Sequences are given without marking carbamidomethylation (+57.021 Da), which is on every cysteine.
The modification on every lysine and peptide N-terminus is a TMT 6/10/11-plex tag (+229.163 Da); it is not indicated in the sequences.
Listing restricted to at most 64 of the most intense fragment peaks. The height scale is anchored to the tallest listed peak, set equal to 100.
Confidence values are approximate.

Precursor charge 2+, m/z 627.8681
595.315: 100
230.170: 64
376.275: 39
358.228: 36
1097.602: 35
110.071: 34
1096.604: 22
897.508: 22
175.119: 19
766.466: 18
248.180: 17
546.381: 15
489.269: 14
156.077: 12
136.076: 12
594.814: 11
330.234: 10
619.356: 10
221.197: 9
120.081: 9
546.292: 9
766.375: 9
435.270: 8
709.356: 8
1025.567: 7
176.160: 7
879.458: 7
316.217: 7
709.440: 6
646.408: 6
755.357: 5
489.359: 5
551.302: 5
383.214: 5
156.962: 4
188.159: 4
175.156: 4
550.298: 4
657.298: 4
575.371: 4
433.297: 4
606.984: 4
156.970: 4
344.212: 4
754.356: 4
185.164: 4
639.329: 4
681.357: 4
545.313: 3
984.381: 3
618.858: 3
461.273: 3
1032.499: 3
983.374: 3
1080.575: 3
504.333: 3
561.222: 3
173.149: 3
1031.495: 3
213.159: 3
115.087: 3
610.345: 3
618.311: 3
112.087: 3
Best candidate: QMGYGIK (prob. 99%)
Modified residues: only the fixed ones; Molecular formula: C51[13C]8H97N11[15N]2O14S; Monoisotopic mass: 1253.7208 Da; Backbone bonds with an ion: 6 of 6; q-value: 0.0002; Order not shown by the fragments: none
Fragment assignments:
  136.076 imm Y
  230.170 whole tag
  330.234 a(1)
  358.228 b(1)
  376.275 y(1)
  461.273 a(2)
  489.269 b(2)
  489.359 y(2)
  546.292 b(3)
  546.381 y(3)
  618.858 p-H2O 2+
  619.356 p-NH3 2+
  681.357 a(4)
  709.356 b(4)
  709.440 y(4)
  766.375 b(5)
  766.466 y(5)
  879.458 b(6)
  897.508 y(6)

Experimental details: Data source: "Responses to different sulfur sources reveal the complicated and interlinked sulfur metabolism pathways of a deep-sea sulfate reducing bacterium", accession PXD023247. The sample originates from Oceanidesulfovibrio marinus. Experimental condition: run type: fraction series; strain: CS1; material: cells. Cleavage enzyme: trypsin. MS2 spectra: HCD, acquired on Q Exactive Plus.